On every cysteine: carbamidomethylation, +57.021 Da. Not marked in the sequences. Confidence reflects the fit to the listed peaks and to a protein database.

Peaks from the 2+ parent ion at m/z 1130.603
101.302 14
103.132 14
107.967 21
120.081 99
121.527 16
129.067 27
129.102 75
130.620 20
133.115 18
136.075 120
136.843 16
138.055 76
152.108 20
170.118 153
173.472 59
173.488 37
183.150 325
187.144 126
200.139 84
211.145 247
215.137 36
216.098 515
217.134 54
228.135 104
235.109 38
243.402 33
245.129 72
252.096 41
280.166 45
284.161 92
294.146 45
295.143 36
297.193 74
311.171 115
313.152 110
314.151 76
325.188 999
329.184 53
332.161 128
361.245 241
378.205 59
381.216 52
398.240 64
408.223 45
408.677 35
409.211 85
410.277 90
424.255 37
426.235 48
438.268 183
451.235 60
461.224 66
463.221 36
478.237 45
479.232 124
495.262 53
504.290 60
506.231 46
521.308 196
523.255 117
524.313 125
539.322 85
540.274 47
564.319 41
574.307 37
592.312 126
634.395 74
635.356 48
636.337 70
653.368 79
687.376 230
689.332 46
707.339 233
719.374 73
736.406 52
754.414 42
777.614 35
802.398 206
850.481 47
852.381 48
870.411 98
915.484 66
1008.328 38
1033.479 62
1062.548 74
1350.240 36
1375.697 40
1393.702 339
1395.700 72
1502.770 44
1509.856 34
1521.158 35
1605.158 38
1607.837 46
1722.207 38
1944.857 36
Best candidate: TNPLNITLPFSFIDYYK[hydroxyisobutyryl]K [strong]
Mods: hydroxyisobutyrylation on K17; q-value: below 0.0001; Residues whose order the peaks leave open: T1-N2, P9-S11, K17-K18
Marked peaks: immonium F = 120.08; y1-H2O = 129.10; immonium Y = 136.08; b2 = 216.10; b3-H2O = 295.14; internal NIT-H2O = 311.17; b3 = 313.15; internal PFS-H2O = 314.15; internal NPL = 325.19; internal NIT = 329.18; internal PFS = 332.16; y2 = 361.25; a4 = 398.24; b4-H2O = 408.22; b4-NH3 = 409.21; b4 = 426.24; internal SFID = 463.22; internal PFSF = 479.23; internal FSFI = 495.26; b5-NH3 = 523.26; y3 = 524.31; internal PLNIT = 539.32; b5 = 540.27; internal PFSFI = 592.31; b6-H2O = 635.36; b6-NH3 = 636.34; b6 = 653.37; y4 = 687.38; internal PFSFID = 707.34; b7-H2O = 736.41; b7 = 754.41; y5 = 802.40; b8-NH3 = 850.48; y6 = 915.48; y7 = 1062.55; y10-H2O = 1375.70; y10 = 1393.70; y12 = 1607.84

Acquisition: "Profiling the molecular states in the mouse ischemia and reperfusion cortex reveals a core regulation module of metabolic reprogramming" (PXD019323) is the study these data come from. The sample was obtained from Mus musculus. Protein cleavage by trypsin. Instrument: Q Exactive Plus (fragmentation by HCD).